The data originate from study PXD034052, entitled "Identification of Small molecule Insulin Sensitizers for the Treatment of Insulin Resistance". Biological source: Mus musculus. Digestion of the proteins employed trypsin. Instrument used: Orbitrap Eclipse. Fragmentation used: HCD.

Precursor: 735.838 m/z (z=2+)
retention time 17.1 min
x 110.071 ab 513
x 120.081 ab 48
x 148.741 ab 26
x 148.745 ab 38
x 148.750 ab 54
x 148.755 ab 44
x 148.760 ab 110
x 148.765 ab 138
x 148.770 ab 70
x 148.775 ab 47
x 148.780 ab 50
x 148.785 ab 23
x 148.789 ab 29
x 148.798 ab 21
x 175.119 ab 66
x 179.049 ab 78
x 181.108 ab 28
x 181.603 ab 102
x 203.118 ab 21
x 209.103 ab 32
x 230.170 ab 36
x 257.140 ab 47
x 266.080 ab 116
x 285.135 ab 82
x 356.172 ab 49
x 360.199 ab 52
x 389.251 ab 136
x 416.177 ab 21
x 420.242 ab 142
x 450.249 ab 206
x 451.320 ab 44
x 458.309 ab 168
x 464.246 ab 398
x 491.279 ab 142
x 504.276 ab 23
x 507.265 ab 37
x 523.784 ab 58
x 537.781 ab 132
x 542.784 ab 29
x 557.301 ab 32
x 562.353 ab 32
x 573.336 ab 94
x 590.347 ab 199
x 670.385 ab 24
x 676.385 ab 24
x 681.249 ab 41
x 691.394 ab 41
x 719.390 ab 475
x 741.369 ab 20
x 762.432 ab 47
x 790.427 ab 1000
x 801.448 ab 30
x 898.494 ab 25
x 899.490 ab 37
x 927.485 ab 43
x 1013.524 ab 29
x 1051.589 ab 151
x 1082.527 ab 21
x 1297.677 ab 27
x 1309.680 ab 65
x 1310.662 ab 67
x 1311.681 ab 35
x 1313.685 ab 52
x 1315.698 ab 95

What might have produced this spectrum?
(tmtpro)-DAVEAHFMSC(cam)
Confidence: near certain

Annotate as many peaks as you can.
179.049 is y1, 266.080 is y2, 681.249 is y5, 420.242 is b1, 491.279 is b2, 590.347 is b3, 719.390 is b4, 790.427 is b5, 927.485 is b6, 464.246 is b6 2+, 537.781 is b7 2+, 562.353 is a3, 691.394 is a4, 762.432 is a5, 899.490 is a6, 181.108 is internal AH-CO, 209.103 is internal AH, 257.140 is internal HF-CO, 285.135 is internal HF, 356.172 is internal AHF, 416.177 is internal HFM, 110.071 is imm. H, 120.081 is imm. F

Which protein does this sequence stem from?
Autophagy protein 5 (Atg5, Q99J83), residues 119 to 128.

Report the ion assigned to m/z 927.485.
m/z 927.485 represents b6, namely the first 6 residues (DAVEAH), charge 1+.

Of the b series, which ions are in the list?
b1, b2, b3, b4, b5, b6 and b7.